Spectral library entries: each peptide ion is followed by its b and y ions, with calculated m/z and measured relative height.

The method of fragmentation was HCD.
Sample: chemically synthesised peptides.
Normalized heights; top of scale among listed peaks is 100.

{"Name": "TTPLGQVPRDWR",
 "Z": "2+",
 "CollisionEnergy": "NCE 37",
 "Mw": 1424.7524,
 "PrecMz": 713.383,
 "msms": {"175.119": [12, "y1"], "203.103": [4, "b2"], "361.198": [100, "y2"], "413.239": [1, "b4"], "476.225": [2, "y3"], "507.267": [1, "y8++"], "612.336": [13, "y10++"], "662.860": [2, "y11++"], "729.379": [3, "y5"], "828.448": [1, "y6"], "950.542": [1, "b9"], "1013.528": [2, "y8"], "1065.569": [32, "b10"], "1126.612": [1, "y9"], "1223.664": [4, "y10"]}}

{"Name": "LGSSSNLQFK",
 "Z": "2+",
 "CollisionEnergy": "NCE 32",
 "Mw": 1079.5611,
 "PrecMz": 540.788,
 "msms": {"147.113": [15, "y1"], "171.113": [57, "b2"], "258.145": [14, "b3"], "294.181": [27, "y2"], "345.177": [1, "b4"], "368.703": [1, "y6++"], "412.219": [2, "y7++"], "422.240": [19, "y3"], "455.735": [3, "y8++"], "535.324": [15, "y4"], "546.252": [3, "b6"], "649.367": [16, "y5"], "659.336": [2, "b7"], "736.399": [41, "y6"], "787.394": [2, "b8"], "823.431": [39, "y7"], "910.463": [61, "y8"], "967.484": [100, "y9"]}}

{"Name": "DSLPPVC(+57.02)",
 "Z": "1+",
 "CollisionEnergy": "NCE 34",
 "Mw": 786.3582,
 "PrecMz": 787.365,
 "msms": {"179.048": [7, "y1"], "203.066": [1, "b2"], "278.117": [3, "y2"], "316.150": [1, "b3"], "375.170": [18, "y3"], "413.203": [1, "b4"], "472.222": [100, "y4"], "510.256": [1, "b5"], "585.307": [1, "y5"], "609.324": [1, "b6"]}}

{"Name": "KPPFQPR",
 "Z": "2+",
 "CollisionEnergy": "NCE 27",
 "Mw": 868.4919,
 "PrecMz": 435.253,
 "msms": {"175.119": [3, "y1"], "226.155": [8, "b2"], "272.172": [2, "y2"], "274.153": [1, "y4++"], "322.679": [12, "y5++"], "371.206": [100, "y6++"], "400.230": [1, "y3"], "547.299": [4, "y4"], "598.335": [1, "b5"], "644.352": [53, "y5"], "741.404": [20, "y6"]}}

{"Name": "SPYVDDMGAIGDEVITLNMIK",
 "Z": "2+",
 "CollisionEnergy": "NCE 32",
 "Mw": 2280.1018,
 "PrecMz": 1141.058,
 "msms": {"185.092": [17, "b2"], "260.197": [14, "y2"], "348.155": [93, "b3"], "447.224": [19, "b4"], "505.280": [24, "y4"], "677.278": [23, "b6"], "719.412": [26, "y6"], "832.496": [16, "y7"], "936.377": [19, "b9"], "1232.656": [100, "y11"], "1345.740": [25, "y12"], "1473.798": [40, "y14"]}}

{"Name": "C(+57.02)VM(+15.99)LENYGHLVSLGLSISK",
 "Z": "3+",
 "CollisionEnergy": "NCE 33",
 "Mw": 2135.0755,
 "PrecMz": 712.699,
 "msms": {"147.113": [45, "y1"], "234.145": [100, "y2"], "260.106": [86, "b2"], "347.229": [23, "y3"], "407.142": [68, "b3"], "434.261": [38, "y4"], "520.226": [22, "b4"], "547.345": [9, "y5"], "560.731": [24, "b9++"], "577.351": [17, "y11++"], "604.366": [52, "y6"], "605.861": [11, "y12++"], "617.273": [11, "b10++"], "687.393": [6, "y13++"], "717.451": [21, "y7"], "744.414": [29, "y14++"], "795.376": [4, "b14++"], "804.483": [89, "y8"], "808.936": [47, "y15++"], "865.478": [49, "y16++"], "903.551": [64, "y9"], "938.995": [50, "y17++"], "1016.635": [49, "y10"], "1153.694": [15, "y11"], "1210.715": [22, "y12"], "1487.822": [4, "y14"]}}

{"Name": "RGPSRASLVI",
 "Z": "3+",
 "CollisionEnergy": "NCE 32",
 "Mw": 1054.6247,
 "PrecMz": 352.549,
 "msms": {"132.102": [72, "y1"], "214.130": [3, "b2"], "231.170": [3, "y2"], "277.662": [12, "b5++"], "313.180": [7, "b6++"], "356.696": [100, "b7++"], "413.238": [77, "b8++"], "462.772": [18, "b9++"], "625.353": [3, "b6"], "712.385": [9, "b7"], "825.469": [13, "b8"]}}

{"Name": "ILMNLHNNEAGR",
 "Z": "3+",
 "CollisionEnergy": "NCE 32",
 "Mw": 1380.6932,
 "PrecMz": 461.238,
 "msms": {"175.119": [9, "y1"], "227.175": [25, "b2"], "232.140": [8, "y2"], "303.178": [23, "y3"], "399.186": [87, "y7++"], "432.220": [10, "y4"], "455.728": [31, "y8++"], "472.259": [3, "b4"], "512.750": [38, "y9++"], "546.263": [29, "y5"], "578.270": [87, "y10++"], "634.812": [48, "y11++"], "660.306": [100, "y6"], "797.365": [88, "y7"], "910.449": [24, "y8"], "1024.492": [21, "y9"], "1155.532": [2, "y10"]}}

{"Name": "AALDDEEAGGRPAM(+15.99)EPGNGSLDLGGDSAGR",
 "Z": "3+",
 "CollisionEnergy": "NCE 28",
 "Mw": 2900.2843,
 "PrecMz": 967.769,
 "msms": {"143.081": [35, "b2"], "175.119": [19, "y1"], "256.166": [41, "b3"], "371.193": [36, "b4"], "390.210": [63, "y4"], "486.219": [16, "b5"], "562.258": [18, "y6"], "615.262": [16, "b6"], "619.279": [100, "y7"], "686.826": [95, "y15++"], "732.363": [78, "y8"], "744.305": [21, "b7"], "847.390": [72, "y9"], "908.910": [38, "y19++"], "960.474": [51, "y10"], "1015.471": [18, "y21++"], "1043.982": [67, "y22++"], "1047.506": [36, "y11"], "1079.501": [67, "y23++"], "1085.471": [74, "b22++"], "1085.486": [74, "b11"], "1104.528": [46, "y12"], "1144.022": [31, "y24++"], "1218.571": [25, "y13"], "1266.057": [28, "y26++"], "1323.570": [24, "y27++"], "1372.645": [39, "y15"], "1529.654": [20, "b15"]}}

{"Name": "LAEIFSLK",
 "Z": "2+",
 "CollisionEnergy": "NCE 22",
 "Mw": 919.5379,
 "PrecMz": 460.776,
 "msms": {"147.113": [2, "y1"], "185.128": [55, "b2"], "247.652": [1, "y4++"], "260.197": [2, "y2"], "314.171": [12, "b3"], "347.229": [6, "y3"], "368.716": [1, "y6++"], "404.234": [2, "y7++"], "427.255": [2, "b4"], "494.297": [15, "y4"], "574.324": [1, "b5"], "607.381": [20, "y5"], "661.356": [1, "b6"], "736.424": [100, "y6"], "774.440": [1, "b7"], "807.461": [49, "y7"]}}

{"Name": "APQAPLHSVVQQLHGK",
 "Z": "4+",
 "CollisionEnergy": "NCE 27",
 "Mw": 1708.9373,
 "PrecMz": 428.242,
 "msms": {"147.113": [9, "y1"], "169.097": [60, "b2"], "171.100": [13, "y3++"], "204.134": [50, "y2"], "227.642": [8, "y4++"], "291.672": [4, "y5++"], "297.156": [42, "b3"], "341.193": [100, "y3"], "355.701": [10, "y6++"], "358.198": [19, "b7++"], "368.193": [16, "b4"], "378.212": [35, "y10+++"], "405.235": [45, "y7++"], "415.907": [3, "y11+++"], "448.258": [50, "y12+++"], "454.277": [66, "y4"], "454.769": [13, "y8++"], "471.937": [57, "y13+++"], "498.285": [77, "y9++"], "500.782": [16, "b10++"], "502.944": [42, "b14+++"], "514.623": [8, "y14+++"], "546.974": [81, "y15+++"], "564.812": [12, "b11++"], "566.815": [63, "y10++"], "578.330": [15, "b6"], "582.336": [62, "y5"], "623.357": [14, "y11++"], "628.841": [6, "b12++"], "671.883": [77, "y12++"], "707.402": [36, "y13++"], "710.394": [59, "y6"], "715.389": [4, "b7"], "753.912": [4, "b14++"], "771.431": [7, "y14++"], "809.463": [46, "y7"], "901.489": [5, "b9"], "908.531": [9, "y8"], "995.563": [22, "y9"], "1000.557": [3, "b10"], "1128.616": [2, "b11"]}}

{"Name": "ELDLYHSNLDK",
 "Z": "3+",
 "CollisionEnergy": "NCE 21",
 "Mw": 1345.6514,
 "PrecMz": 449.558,
 "msms": {"147.113": [3, "y1"], "243.134": [1, "b2"], "262.140": [1, "y2"], "357.182": [13, "y6++"], "375.224": [1, "y3"], "429.703": [4, "b7++"], "438.714": [78, "y7++"], "489.267": [1, "y4"], "495.256": [37, "y8++"], "552.770": [100, "y9++"], "576.299": [7, "y5"], "609.312": [4, "y10++"], "713.358": [5, "y6"], "876.421": [2, "y7"]}}

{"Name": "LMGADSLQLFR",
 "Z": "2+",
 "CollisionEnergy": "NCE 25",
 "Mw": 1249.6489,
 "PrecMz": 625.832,
 "msms": {"175.119": [5, "y1"], "245.132": [25, "b2"], "302.153": [10, "b3"], "322.187": [7, "y2"], "373.190": [5, "b4"], "435.271": [7, "y3"], "439.740": [1, "y7++"], "475.259": [1, "y8++"], "488.217": [4, "b5"], "503.769": [3, "y9++"], "563.330": [11, "y4"], "569.290": [18, "y10++"], "575.249": [1, "b6"], "676.414": [6, "y5"], "688.333": [1, "b7"], "763.446": [14, "y6"], "816.392": [2, "b8"], "878.473": [22, "y7"], "929.476": [1, "b9"], "949.510": [8, "y8"], "1006.532": [100, "y9"], "1076.544": [1, "b10"], "1137.572": [8, "y10"]}}